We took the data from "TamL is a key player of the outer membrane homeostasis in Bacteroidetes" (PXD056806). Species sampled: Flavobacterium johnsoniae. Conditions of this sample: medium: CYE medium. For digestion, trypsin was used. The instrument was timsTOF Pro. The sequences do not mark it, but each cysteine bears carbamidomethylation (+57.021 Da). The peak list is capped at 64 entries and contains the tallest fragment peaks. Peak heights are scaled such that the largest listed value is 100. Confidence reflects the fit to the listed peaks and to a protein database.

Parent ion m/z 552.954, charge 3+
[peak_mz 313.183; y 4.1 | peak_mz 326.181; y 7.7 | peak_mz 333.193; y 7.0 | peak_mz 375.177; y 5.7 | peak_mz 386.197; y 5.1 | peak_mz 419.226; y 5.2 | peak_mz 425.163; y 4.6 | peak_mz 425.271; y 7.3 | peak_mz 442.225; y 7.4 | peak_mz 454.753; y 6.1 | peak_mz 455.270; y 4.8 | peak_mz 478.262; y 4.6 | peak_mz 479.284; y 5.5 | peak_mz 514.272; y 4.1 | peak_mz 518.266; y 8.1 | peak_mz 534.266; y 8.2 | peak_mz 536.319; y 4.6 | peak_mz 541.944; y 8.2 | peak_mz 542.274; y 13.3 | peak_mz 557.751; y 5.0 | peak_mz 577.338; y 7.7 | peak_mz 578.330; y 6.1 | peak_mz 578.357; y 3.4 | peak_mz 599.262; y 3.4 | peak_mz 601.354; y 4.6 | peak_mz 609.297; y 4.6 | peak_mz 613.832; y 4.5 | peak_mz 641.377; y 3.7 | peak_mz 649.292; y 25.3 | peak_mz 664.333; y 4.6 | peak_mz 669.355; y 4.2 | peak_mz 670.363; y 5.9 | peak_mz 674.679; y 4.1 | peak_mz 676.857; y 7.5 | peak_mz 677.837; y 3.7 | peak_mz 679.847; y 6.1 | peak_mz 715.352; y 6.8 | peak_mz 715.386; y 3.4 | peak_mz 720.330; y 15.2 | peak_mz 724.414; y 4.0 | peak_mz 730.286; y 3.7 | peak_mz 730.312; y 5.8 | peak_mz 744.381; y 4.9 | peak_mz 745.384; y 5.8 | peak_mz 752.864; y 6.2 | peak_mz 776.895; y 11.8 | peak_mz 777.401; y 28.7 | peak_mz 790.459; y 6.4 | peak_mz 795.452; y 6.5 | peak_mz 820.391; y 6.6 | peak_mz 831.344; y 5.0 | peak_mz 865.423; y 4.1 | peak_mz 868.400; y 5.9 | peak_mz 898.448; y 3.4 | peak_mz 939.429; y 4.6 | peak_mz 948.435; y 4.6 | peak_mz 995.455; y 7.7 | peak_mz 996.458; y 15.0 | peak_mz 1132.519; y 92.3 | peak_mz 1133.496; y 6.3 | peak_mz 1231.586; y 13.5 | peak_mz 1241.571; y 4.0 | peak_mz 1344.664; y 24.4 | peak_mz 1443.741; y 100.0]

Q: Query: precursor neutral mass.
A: Using (m/z − 1.00728) × 3, the mass is 1655.840 Da.

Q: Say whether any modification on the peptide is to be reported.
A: No, none.

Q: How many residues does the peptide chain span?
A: The peptide is 16 residues long.

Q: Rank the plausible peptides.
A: NVVLVHGAFADGSGWK
Confidence: 0.99

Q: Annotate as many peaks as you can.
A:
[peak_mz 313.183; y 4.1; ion b(3) | peak_mz 326.181; y 7.7; ion ? | peak_mz 333.193; y 7.0; ion y(2) | peak_mz 375.177; y 5.7; ion ? | peak_mz 386.197; y 5.1; ion ? | peak_mz 419.226; y 5.2; ion ? | peak_mz 425.163; y 4.6; ion ? | peak_mz 425.271; y 7.3; ion ? | peak_mz 442.225; y 7.4; ion ? | peak_mz 454.753; y 6.1; ion ? | peak_mz 455.270; y 4.8; ion ? | peak_mz 478.262; y 4.6; ion ? | peak_mz 479.284; y 5.5; ion ? | peak_mz 514.272; y 4.1; ion ? | peak_mz 518.266; y 8.1; ion ? | peak_mz 534.266; y 8.2; ion y(5) | peak_mz 536.319; y 4.6; ion ? | peak_mz 541.944; y 8.2; ion ? | peak_mz 542.274; y 13.3; ion ? | peak_mz 557.751; y 5.0; ion y(11)-H2O^2 | peak_mz 577.338; y 7.7; ion ? | peak_mz 578.330; y 6.1; ion ? | peak_mz 578.357; y 3.4; ion ? | peak_mz 599.262; y 3.4; ion ? | peak_mz 601.354; y 4.6; ion ? | peak_mz 609.297; y 4.6; ion ? | peak_mz 613.832; y 4.5; ion ? | peak_mz 641.377; y 3.7; ion ? | peak_mz 649.292; y 25.3; ion y(6) | peak_mz 664.333; y 4.6; ion y(13)-NH3^2 | peak_mz 669.355; y 4.2; ion ? | peak_mz 670.363; y 5.9; ion ? | peak_mz 674.679; y 4.1; ion ? | peak_mz 676.857; y 7.5; ion ? | peak_mz 677.837; y 3.7; ion ? | peak_mz 679.847; y 6.1; ion ? | peak_mz 715.352; y 6.8; ion ? | peak_mz 715.386; y 3.4; ion ? | peak_mz 720.330; y 15.2; ion y(7) | peak_mz 724.414; y 4.0; ion ? | peak_mz 730.286; y 3.7; ion ? | peak_mz 730.312; y 5.8; ion ? | peak_mz 744.381; y 4.9; ion ? | peak_mz 745.384; y 5.8; ion ? | peak_mz 752.864; y 6.2; ion ? | peak_mz 776.895; y 11.8; ion ? | peak_mz 777.401; y 28.7; ion ? | peak_mz 790.459; y 6.4; ion b(8) | peak_mz 795.452; y 6.5; ion ? | peak_mz 820.391; y 6.6; ion ? | peak_mz 831.344; y 5.0; ion ? | peak_mz 865.423; y 4.1; ion ? | peak_mz 868.400; y 5.9; ion ? | peak_mz 898.448; y 3.4; ion ? | peak_mz 939.429; y 4.6; ion ? | peak_mz 948.435; y 4.6; ion ? | peak_mz 995.455; y 7.7; ion y(10) | peak_mz 996.458; y 15.0; ion ? | peak_mz 1132.519; y 92.3; ion y(11) | peak_mz 1133.496; y 6.3; ion ? | peak_mz 1231.586; y 13.5; ion y(12) | peak_mz 1241.571; y 4.0; ion ? | peak_mz 1344.664; y 24.4; ion y(13) | peak_mz 1443.741; y 100.0; ion y(14)]

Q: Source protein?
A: Alpha/beta hydrolase (BKM63_19490, A0A1J7BN58), residues 35 to 50 (other genes whose proteins hold it: 1).